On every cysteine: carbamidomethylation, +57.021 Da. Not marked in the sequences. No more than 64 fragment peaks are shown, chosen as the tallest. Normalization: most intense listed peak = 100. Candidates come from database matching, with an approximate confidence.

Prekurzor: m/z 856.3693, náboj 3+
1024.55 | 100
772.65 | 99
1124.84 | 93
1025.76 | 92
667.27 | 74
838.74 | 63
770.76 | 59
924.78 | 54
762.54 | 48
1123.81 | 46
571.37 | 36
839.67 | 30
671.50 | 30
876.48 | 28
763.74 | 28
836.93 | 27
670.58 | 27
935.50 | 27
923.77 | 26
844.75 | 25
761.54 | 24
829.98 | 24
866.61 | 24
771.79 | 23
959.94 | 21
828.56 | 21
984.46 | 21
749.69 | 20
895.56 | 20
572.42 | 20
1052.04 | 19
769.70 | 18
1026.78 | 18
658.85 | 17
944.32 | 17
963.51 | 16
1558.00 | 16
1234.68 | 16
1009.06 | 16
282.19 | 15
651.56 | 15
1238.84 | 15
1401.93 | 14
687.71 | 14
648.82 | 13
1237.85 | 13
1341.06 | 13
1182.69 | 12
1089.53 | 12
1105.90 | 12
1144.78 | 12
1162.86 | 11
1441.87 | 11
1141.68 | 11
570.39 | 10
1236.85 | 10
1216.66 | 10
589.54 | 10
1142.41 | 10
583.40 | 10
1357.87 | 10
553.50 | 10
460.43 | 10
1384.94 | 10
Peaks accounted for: 667.27 is y12(2+) | 762.54 is y6 | 763.74 is y6 iso1 | 772.65 is y14(2+) | 836.93 is y15(2+) | 876.48 is y7 | 895.56 is b8 | 944.32 is y17(2+) | 963.51 is y8 | 1024.55 is b9 | 1052.04 is y19(2+) | 1216.66 is b11-H2O | 1234.68 is b11
Peptide: DYGESELTEPLPDSASNPDSDYR[Label:13C(6)15N(4)] (high)
Mods: a heavy SILAC label on R23 | Formula: C101[13C]6H157N23[15N]4O46 | Monoisotopic mass: 2566.0859 Da | Share of listed intensity explained: 30% | Neutral mass: 2566.086 Da

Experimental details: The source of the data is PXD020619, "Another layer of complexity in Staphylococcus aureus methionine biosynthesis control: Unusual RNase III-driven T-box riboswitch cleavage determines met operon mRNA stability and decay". Species sampled: Staphylococcus aureus subsp. aureus str. Newman. The sample: strain: Newman; material: cells; medium: chemically defined medium without methionine; treatment: methionine addition after methionine deprivation; dose: 10 mM methionine. The digesting enzyme was trypsin. MS2 resolution: low (0.5 m/z tolerance).